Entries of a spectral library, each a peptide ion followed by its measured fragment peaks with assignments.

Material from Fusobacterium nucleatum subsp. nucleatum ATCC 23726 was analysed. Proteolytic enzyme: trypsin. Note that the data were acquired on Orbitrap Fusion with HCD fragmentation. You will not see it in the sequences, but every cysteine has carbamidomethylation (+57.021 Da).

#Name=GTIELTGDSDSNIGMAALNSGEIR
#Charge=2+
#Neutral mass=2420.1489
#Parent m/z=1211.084
         #        质荷比       相对强度         归属
         1    173.454         23
         2    175.119         26        y1+
         3    187.144         11 int. TI-CO
         4    200.139          9 int. NI-CO
         5    215.139         17    int. TI
         6    228.134         15    int. NI
         7    243.134         24    int. IE
         8    254.150         30    b3-H2O+
         9    272.161         10        b3+
        10    288.203         23        y2+
        11    326.171          7
        12    341.219         10
        13    383.193         14    b4-H2O+
        14    401.204         19        b4+
        15    474.267         10        y4+
        16    484.241          8
        17    496.278          7    b5-H2O+
        18    561.300         19        y5+
        19    675.343         32        y6+
        20    788.428         24        y7+
        21    859.464         29        y8+
        22    866.427          7
        23    922.509         18
        24    930.501         40        y9+
        25    954.471         12
        26   1012.533          7
        27   1061.543         16       y10+
        28   1088.533          9
        29   1118.562        100       y11+
        30   1141.627          7
        31   1186.662         13
        32   1230.650         11
        33   1231.645         27       y12+
        34   1344.811         16
        35   1345.685          8       y13+
        36   1432.722         26       y14+
        37   1547.746         11       y15+
        38   1634.784         12       y16+
        39   1806.834         15       y18+
        40   1907.874         11       y19+
$$$$
Posterior probability: 0.99

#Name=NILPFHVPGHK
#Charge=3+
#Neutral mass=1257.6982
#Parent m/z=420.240
         #        质荷比       相对强度         归属
         1    120.081         42     imm(F)
         2    129.103         22    y1-H2O+
         3    130.087         16    y1-NH3+
         4    136.076         13
         5    138.066          7
         6    141.103         17
         7    147.113         22        y1+
         8    155.118         26
         9    156.077         11
        10    166.087          7
        11    175.119          9
        12    183.113         24
        13    200.140         85        a2+
        14    209.140         17 int. HV-CO
        15    217.134         26
        16    228.135         11        b2+
        17    237.135         15    int. HV
        18    260.198          9
        19    266.162         16    y2-H2O+
        20    277.156          8
        21    279.171         13
        22    284.173         18        y2+
        23    285.135         16    int. FH
        24    292.141         27   int. PGH
        25    307.166         12
        26    310.152         21
        27    337.691         15       y6++
        28    341.194         11        y3+
        29    382.188         31   int. PFH
        30    384.204         11   int. FHV
        31    391.210          7  int. HVPG
        32    412.199         14
        33    438.247        100        y4+
        34    459.752         11       y8++
        35    464.229         10
        36    481.257         10  int. PFHV
        37    537.316         19        y5+
        38    577.314         17
        39    674.375         10        y6+
        40    692.341         11
$$$$
Posterior probability: 0.99

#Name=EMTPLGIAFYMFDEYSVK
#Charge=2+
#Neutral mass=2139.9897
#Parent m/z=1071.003
         #        质荷比       相对强度         归属
         1    173.454         17
         2    180.175         14
         3    183.149         23
         4    185.092          7
         5    199.181          8
         6    201.124          7
         7    208.170          9
         8    211.144         15
         9    215.139          8
        10    226.181        100
        11    228.135          9
        12    233.096         16        a2+
        13    244.191          8
        14    245.077         10
        15    261.157         17
        16    268.166         28
        17    300.156          8
        18    333.215          9        y3+
        19    334.177         10
        20    339.204          8
        21    353.256         15
        22    381.251         10
        23    382.177         10
        24    461.273         17
        25    496.278         14        y4+
        26    590.316         15
        27    625.321         10        y5+
        28    689.386         13
        29    740.349          8        y6+
        30    873.508          8
        31    887.416         11        y7+
        32    988.534         10
        33    989.536         13
        34   1018.460          9        y8+
        35   1087.599          9
        36   1088.605         12
        37   1111.650         11
        38   1181.524         10        y9+
        39   1328.592         10       y10+
        40   1399.630         15       y11+
$$$$
Posterior probability: 0.99

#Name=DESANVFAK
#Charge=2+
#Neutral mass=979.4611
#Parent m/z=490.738
         #        质荷比       相对强度         归属
         1    102.055         20     imm(E)
         2    120.081         42     imm(F)
         3    129.102         30    y1-H2O+
         4    130.086         19    y1-NH3+
         5    147.113         42        y1+
         6    157.061          9
         7    172.061          9
         8    175.119         17
         9    181.061         49
        10    186.088         12    int. AN
        11    199.072         24
        12    214.119          8    int. NV
        13    217.082        100        a2+
        14    218.150         34        y2+
        15    229.119          9
        16    231.098         12
        17    231.113         31
        18    244.166         10
        19    245.077         31        b2+
        20    245.165         17
        21    246.182         22
        22    249.124         25
        23    273.120         31   int. SAN
        24    273.161          9
        25    285.156          9   int. ANV
        26    314.099          9    b3-H2O+
        27    342.130          9
        28    344.194         17
        29    360.141          8
        30    365.219         42        y3+
        31    372.189         21  int. SANV
        32    403.231          9
        33    464.288         11        y4+
        34    476.272         18
        35    578.331         13        y5+
        36    587.305         12
        37    605.315         18
        38    649.368         11        y6+
        39    704.384         12
        40    736.400         28        y7+
$$$$
Posterior probability: 0.99